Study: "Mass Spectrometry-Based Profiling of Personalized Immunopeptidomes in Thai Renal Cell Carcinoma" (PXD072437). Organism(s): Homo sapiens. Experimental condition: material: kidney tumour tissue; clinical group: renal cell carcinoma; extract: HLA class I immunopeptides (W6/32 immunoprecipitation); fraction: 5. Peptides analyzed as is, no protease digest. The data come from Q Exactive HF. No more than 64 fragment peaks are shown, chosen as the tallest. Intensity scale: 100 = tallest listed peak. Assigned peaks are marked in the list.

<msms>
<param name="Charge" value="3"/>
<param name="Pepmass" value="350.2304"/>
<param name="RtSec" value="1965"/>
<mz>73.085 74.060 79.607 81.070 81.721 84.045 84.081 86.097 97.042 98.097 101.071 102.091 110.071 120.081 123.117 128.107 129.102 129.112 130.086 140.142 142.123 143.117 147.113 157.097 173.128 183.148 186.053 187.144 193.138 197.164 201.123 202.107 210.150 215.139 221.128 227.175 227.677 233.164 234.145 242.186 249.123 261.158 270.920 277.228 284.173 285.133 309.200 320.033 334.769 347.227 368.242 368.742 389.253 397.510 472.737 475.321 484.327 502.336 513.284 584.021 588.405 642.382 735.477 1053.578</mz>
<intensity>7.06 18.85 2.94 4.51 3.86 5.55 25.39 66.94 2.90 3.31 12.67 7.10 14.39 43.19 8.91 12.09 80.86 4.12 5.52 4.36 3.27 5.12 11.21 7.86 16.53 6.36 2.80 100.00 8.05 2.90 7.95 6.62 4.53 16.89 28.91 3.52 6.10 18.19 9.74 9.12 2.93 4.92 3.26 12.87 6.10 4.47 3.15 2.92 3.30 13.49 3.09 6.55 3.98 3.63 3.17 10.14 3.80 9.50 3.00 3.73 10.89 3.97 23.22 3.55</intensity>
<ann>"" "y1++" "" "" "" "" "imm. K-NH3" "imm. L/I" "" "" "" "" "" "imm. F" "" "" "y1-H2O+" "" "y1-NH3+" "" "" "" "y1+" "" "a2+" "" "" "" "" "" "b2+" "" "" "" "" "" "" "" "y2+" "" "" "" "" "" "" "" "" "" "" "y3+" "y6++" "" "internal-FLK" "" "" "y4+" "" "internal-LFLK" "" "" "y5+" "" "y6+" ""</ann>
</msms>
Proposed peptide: VTLFLKLSK
Match confidence: 99%
Monoisotopic mass: 1047.6692 Da
Share of listed intensity explained: 47%
Cleavages seen: 7 of 8
Protein's organism: Homo sapiens
Order not shown by the fragments: V1-T2